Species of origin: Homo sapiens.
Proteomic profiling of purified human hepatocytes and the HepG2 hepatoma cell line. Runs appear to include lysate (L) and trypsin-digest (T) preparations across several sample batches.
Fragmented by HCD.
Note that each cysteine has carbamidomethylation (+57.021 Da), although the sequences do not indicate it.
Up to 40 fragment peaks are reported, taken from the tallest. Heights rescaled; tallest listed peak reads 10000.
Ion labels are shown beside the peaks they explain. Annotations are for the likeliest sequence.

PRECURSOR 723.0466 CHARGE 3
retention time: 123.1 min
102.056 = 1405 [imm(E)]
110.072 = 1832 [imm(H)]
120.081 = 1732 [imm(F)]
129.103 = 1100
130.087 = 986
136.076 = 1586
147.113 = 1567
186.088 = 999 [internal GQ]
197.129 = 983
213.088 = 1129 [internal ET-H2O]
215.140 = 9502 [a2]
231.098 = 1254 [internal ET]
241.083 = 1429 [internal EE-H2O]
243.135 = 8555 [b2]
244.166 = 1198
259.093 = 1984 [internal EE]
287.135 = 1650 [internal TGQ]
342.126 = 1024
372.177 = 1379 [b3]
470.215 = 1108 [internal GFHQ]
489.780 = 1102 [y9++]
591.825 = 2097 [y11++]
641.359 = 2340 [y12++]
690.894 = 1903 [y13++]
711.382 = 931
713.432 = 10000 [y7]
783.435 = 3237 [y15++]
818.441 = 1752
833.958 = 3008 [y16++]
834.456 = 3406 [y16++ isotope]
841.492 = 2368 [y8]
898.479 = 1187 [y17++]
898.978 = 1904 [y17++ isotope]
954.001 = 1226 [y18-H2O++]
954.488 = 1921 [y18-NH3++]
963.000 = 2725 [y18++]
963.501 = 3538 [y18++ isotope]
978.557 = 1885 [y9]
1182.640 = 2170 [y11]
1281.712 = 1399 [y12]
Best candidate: LEEETGQVVGFHQPGSIRLA
Confidence in the match: very high
PTMs: none; Theoretical neutral mass: 2166.1069 Da; Share of listed intensity explained: 88%; Backbone bonds with an ion: 10 of 19; Protein: Dimethylglycine dehydrogenase, mitochondrial (DMGDH, Q9UI17); Protein's organism: Homo sapiens; Observed mass: 2166.118 Da